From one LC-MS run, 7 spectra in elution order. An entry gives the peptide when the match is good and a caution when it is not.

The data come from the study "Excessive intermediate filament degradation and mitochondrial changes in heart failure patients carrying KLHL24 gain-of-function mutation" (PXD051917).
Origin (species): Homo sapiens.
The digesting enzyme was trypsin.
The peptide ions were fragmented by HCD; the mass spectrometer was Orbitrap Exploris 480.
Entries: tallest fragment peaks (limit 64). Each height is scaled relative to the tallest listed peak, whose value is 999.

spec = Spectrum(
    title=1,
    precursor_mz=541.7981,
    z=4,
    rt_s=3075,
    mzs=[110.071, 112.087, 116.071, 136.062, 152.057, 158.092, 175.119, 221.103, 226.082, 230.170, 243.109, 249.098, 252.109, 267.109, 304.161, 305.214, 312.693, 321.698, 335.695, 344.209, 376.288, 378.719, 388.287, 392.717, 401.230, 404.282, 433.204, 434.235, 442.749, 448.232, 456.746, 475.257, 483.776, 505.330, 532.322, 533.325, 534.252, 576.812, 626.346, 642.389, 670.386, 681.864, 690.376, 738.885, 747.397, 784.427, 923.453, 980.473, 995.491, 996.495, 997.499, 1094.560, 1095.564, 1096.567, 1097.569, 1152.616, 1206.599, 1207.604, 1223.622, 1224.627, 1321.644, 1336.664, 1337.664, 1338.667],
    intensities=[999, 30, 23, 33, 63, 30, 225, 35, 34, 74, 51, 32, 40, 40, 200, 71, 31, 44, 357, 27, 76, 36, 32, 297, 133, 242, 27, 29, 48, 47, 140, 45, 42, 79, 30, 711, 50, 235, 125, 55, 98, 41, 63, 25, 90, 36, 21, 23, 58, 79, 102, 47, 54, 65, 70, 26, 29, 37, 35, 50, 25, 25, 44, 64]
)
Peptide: [TMTpro]-VEHNQVGEK[TMTpro]TEER as its M+1 isotope (very high, 99%)
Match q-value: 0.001 | Source protein: Isoform Gamma of Lamina-associated polypeptide 2, isoforms beta/gamma (TMPO, P42167-2)
Fragment ions: 110.07 imm. H, 533.33 b2, 335.70 b3^2+, 392.72 b4^2+, 404.28 b1, 576.81 y7^2+, 175.12 y1, 304.16 y2, 456.75 b5^2+, 626.35 y8^2+, 670.39 b3, 747.40 y10^2+, 505.33 a2, 376.29 a1, 305.21 whole tag, 690.38 y9^2+, 642.39 a3, 243.11 NQ internal, 534.25 y4, 448.23 b5-17^2+, 483.78 y5^2+, 681.86 y9-17^2+, 267.11 EH internal, 252.11 HN internal, 784.43 b4, 249.10 EH-18 internal, 112.09 imm. R-17, 158.09 y1-17, 433.20 y3, 1152.62 y7, 738.89 y10-17^2+

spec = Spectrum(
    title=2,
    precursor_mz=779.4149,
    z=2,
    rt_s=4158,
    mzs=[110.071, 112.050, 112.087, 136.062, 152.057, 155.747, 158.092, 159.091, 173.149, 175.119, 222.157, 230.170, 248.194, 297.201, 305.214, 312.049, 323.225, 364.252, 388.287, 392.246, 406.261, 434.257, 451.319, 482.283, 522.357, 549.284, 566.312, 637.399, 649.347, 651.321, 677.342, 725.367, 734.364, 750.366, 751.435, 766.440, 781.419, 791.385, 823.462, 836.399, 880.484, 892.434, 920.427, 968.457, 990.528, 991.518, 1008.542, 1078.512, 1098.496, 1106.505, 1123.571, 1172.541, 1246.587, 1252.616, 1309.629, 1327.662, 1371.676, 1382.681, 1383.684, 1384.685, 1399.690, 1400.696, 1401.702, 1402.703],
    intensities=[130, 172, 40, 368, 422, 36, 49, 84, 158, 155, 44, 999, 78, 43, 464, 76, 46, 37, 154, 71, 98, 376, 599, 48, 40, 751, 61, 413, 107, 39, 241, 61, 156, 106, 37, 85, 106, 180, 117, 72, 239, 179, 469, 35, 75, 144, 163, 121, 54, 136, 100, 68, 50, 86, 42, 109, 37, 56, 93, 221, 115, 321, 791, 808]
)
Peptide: [TMTpro]-EDQGGEWK[TMTpro] as its M+1 isotope (very high, 99%)
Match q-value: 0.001 | Source protein: Neuropilin-2 (NRP2, O60462)
Fragment ions: 549.28 b2, 451.32 y1, 920.43 b6, 305.21 whole tag, 637.40 y2, 434.26 b1, 677.34 b3, 880.48 y5, 791.39 b5, 892.43 a6, 1008.54 y6, 734.36 b4, 991.52 y6-17, 1106.51 b7, 1078.51 a7, 823.46 y4, 649.35 a3, 1123.57 y7, 406.26 a1, 766.44 y3, 159.09 imm. W, 990.53 y6-18

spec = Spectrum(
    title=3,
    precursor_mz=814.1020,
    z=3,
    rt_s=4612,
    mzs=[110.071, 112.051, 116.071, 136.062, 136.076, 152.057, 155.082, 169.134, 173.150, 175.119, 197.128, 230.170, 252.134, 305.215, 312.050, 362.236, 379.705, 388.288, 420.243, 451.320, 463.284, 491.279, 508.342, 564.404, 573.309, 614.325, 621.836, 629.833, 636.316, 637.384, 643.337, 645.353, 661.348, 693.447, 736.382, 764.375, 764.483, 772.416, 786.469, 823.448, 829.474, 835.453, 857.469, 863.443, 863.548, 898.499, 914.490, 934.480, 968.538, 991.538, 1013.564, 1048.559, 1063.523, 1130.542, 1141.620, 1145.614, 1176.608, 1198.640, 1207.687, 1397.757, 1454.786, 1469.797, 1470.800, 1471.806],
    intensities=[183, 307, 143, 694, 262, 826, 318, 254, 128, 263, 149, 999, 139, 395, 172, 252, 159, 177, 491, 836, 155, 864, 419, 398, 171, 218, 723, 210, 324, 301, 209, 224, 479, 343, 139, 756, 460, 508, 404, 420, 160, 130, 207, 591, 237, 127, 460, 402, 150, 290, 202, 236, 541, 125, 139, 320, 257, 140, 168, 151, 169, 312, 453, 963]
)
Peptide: [TMTpro]-GEP[Oxidation]GPVGVQGPPGPAGEEGK[TMTpro] (moderate, 70%)
Fragment ions: 491.28 b2, 451.32 y1, 621.84 y10^2+, 661.35 b4, 914.49 b7, 823.45 y5, 508.34 y2, 305.22 whole tag, 1145.61 y9, 637.38 y3, 991.54 y7, 362.24 b1, 1048.56 y8, 643.34 b4-18, 857.47 b6, 1013.56 b8, 573.31 y9^2+, 829.47 a6, 463.28 a2, 1198.64 b10, 252.13 GPP internal, 1141.62 b9

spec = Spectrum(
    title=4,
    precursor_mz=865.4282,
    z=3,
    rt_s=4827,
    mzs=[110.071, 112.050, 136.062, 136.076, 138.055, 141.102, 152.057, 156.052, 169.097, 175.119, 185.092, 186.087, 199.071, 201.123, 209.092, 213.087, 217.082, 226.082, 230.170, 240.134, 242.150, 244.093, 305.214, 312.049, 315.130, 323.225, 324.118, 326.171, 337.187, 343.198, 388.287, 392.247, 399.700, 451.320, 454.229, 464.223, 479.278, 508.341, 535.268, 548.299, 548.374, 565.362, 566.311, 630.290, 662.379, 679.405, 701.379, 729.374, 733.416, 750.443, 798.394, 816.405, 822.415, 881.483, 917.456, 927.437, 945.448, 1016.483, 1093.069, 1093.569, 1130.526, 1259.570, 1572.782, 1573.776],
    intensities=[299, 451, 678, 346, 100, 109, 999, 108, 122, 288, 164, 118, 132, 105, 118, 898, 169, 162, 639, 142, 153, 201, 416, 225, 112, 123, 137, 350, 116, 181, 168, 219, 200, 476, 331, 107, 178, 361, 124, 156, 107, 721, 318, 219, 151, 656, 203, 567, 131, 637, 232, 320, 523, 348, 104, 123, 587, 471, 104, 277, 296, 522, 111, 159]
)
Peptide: [TMTpro]-SSSYSEANEPDLQMANGGK[TMTpro] as its M+1 isotope (very high, 99%)
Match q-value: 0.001 | Source protein: Disabled homolog 2-interacting protein (DAB2IP, Q5VWQ8)
Fragment ions: 213.09 PD internal, 565.36 y3, 679.41 y4, 750.44 y5, 945.45 b6, 729.37 b4, 1259.57 b9, 451.32 y1, 1016.48 b7, 305.21 whole tag, 508.34 y2, 326.17 PDL internal, 881.48 y6, 136.08 imm. Y, 454.23 PDLQ internal, 816.41 b5, 566.31 b3, 1130.53 b8, 798.39 b5-18, 392.25 b1, 701.38 a4, 244.09 NE internal, 479.28 b2, 217.08 SE internal, 185.09 PD-28 internal, 226.08 NE-18 internal, 548.30 b3-18, 242.15 LQ internal, 662.38 y4-17, 199.07 SE-18 internal, 733.42 y5-17, 927.44 b6-18, 186.09 AN internal, 315.13 EAN internal, 917.46 a6

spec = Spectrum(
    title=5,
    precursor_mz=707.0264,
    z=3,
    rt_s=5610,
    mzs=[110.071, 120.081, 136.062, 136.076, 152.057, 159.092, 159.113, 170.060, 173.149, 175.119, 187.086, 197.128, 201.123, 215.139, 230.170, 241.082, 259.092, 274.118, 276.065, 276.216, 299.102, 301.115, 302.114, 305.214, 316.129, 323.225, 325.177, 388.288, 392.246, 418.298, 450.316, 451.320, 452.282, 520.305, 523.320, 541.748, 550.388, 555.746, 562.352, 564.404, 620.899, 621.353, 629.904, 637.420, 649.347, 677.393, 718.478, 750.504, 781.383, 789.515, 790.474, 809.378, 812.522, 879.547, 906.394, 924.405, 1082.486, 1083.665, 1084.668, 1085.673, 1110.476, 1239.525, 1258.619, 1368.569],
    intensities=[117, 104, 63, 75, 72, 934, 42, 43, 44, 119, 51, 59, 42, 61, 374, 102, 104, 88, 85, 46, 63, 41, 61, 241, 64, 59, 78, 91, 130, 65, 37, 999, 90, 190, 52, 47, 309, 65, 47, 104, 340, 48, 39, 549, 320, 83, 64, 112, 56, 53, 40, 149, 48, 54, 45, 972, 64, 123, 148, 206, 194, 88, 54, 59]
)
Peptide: [TMTpro]-SQEC[Carbamidomethyl]DWEEISVK[TMTpro] as its M+1 isotope (very high, 99%)
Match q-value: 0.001 | Source protein: Periplakin (PPL, O60437)
Fragment ions: 451.32 y1, 924.41 b5, 159.09 imm. W, 637.42 y3, 649.35 b3, 550.39 y2, 305.21 whole tag, 1110.48 b6, 520.31 b2, 809.38 b4, 392.25 b1, 750.50 y4, 259.09 EE internal, 241.08 EE-18 internal, 274.12 DW-28 internal, 1239.53 b7, 276.07 C[Carbamidomethyl]D internal, 1082.49 a6, 316.13 WE internal, 302.11 DW internal, 1368.57 b8, 781.38 a4, 879.55 y5, 621.35 a3, 906.39 b5-18, 201.12 IS internal

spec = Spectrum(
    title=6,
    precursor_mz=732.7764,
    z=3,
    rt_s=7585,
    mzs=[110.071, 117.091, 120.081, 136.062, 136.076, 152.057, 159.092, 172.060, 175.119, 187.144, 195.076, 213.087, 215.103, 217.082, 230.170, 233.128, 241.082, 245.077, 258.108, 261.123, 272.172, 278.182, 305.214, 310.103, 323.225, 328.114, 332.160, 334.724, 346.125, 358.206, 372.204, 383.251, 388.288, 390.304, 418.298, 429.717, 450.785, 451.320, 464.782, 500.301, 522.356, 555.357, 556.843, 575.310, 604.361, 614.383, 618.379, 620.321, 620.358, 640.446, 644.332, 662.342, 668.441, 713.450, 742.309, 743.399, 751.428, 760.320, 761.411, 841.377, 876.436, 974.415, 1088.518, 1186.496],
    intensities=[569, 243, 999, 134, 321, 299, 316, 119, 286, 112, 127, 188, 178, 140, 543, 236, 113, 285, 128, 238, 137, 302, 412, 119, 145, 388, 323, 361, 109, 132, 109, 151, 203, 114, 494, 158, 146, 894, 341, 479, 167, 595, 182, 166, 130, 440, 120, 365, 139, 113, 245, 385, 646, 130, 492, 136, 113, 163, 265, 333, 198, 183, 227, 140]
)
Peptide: [TMTpro]-LHLPYALLQEVYK[TMTpro] as its M+1 isotope (very high, 99%)
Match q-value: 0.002 | Source protein: Nesprin-2 (SYNE2, Q8WXH0)
Fragment ions: 451.32 y1, 668.44 b3, 555.36 b2, 110.07 imm. H, 418.30 b1, 500.30 b6^2+, 614.38 y2, 305.21 whole tag, 334.72 b3^2+, 464.78 b5^2+, 332.16 PYA internal, 136.08 imm. Y, 278.18 b2^2+, 556.84 b7^2+, 383.25 b4^2+, 713.45 y3, 390.30 a1, 640.45 a3

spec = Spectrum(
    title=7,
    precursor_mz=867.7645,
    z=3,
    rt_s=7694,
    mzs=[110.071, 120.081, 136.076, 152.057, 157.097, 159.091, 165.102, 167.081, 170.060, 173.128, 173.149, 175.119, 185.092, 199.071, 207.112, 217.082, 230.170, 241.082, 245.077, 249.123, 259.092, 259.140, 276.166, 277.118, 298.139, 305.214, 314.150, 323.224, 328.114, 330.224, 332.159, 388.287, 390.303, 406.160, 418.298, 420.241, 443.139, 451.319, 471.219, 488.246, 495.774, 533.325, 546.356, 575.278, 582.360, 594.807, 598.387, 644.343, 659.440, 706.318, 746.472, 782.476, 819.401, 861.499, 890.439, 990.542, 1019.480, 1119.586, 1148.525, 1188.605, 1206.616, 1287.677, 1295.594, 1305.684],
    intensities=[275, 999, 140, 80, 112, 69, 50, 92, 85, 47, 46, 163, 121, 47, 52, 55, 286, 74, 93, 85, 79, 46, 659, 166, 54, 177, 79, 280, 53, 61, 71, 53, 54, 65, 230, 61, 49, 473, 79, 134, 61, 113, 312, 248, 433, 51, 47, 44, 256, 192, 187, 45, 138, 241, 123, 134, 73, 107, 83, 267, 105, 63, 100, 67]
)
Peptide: [TMTpro]-LQLSDEESVFEEALMSPDTR as its M+1 isotope (very high, 99%)
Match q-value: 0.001 | Source protein: Pleckstrin homology-like domain family B member 2 (PHLDB2, Q86SQ0)
Fragment ions: 120.08 imm. F, 276.17 y2, 546.36 b2, 1188.61 b8-18, 659.44 b3, 575.28 y5, 861.50 b5, 418.30 b1, 706.32 y6, 746.47 b4, 305.21 whole tag, 277.12 FE internal, 175.12 y1, 819.40 y7, 990.54 b6, 488.25 y4, 890.44 y8, 185.09 SP internal, 157.10 SP-28 internal, 1119.59 b7, 1206.62 b8, 1295.59 y11, 245.08 DE internal, 167.08 SP-18 internal, 249.12 FE-28 internal, 1148.53 y10, 259.09 EE internal, 471.22 y4-17, 241.08 EE-18 internal, 1019.48 y9, 1305.68 b9, 406.16 FEE internal, 1287.68 b9-18, 217.08 ES internal, 390.30 a1, 199.07 ES-18 internal, 259.14 y2-17